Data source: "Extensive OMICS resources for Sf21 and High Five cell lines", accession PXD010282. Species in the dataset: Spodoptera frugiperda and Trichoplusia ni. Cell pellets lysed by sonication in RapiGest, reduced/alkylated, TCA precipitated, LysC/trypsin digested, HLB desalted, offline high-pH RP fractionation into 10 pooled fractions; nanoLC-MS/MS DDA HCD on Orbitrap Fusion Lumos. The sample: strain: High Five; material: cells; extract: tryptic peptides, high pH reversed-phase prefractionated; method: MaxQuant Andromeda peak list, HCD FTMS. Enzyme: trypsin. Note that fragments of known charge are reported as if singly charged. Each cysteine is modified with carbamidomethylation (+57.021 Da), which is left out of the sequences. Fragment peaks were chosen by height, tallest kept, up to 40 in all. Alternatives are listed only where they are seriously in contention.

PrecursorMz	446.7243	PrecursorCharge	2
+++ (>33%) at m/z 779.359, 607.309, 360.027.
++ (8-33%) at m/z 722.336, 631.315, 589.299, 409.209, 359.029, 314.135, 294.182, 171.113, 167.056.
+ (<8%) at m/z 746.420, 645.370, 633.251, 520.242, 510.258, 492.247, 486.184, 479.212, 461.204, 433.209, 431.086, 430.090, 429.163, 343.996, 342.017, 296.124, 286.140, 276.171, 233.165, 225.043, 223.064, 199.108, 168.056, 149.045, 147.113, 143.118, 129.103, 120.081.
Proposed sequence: IGDPTDFK
Match probability: 99%
Modifications: none
Theoretical neutral mass: 891.4338 Da
Mass error: +0.3 ppm
Cleavages seen: 7 of 7
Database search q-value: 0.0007
Source protein: Multifunctional fusion protein (LOC113493698, A0A7E5VGP8)
Location: 380-387
Species: Trichoplusia ni
Precursor neutral mass: 891.434 Da
Order not shown by the fragments: none
Peak assignments: 147.113 is y1 +K; 294.182 is y2 +F; 409.209 is y3 +D; 510.258 is y4 +T; 607.309 is y5 +P; 722.336 is y6 +D; 779.359 is y7 +G; 171.113 is b2 +IG; 286.140 is b3 +D; 129.103 is y1-H2O; 276.171 is y2-H2O; 492.247 is y4-H2O; 589.299 is y5-H2O; 143.118 is a2; 199.108 is int(PT); 296.124 is int(DPT-H2O); 314.135 is int(DPT); 429.163 is int(DPTD); 461.204 is int(PTDF); 120.081 is immonium F